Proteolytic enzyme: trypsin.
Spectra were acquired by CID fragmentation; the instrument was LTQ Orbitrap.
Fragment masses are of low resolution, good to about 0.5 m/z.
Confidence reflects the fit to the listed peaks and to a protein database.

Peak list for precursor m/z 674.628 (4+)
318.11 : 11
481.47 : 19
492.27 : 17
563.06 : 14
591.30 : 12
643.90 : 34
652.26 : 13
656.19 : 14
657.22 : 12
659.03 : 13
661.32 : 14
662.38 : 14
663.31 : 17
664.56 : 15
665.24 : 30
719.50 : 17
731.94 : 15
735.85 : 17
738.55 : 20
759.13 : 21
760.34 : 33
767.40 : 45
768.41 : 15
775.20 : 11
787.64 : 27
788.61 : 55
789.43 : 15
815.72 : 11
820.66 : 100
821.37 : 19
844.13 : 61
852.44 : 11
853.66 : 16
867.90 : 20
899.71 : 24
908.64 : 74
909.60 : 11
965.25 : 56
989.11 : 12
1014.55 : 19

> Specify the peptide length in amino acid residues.
Number of residues: 26.

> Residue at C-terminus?
It is lysine (K).

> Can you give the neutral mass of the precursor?
The neutral mass is 2694.483 Da, from (m/z − 1.00728) × 4.

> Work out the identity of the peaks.
mz,ion
481.47,y10++
492.27,y6
591.30,y7
643.90,y19+++
652.26,y13++
719.50,y8
759.13,y15++
767.40,b7
768.41,b7 13C
787.64,y23+++
815.72,y16++
820.66,y24+++
844.13,y17++
853.66,y25+++
867.90,b16++
908.64,y18++
965.25,y19++
989.11,b18++
1014.55,y20++

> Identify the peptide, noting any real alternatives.
HVVFGQVIEGLNVVKDIEKVGSGSGK
Confidence in the match: 99%
Runners-up: none close

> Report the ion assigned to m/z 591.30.
The annotation at m/z 591.30 is y7, which stands for the last 7 residues (VGSGSGK), charge 1+.

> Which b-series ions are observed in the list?
b7, b16 and b18.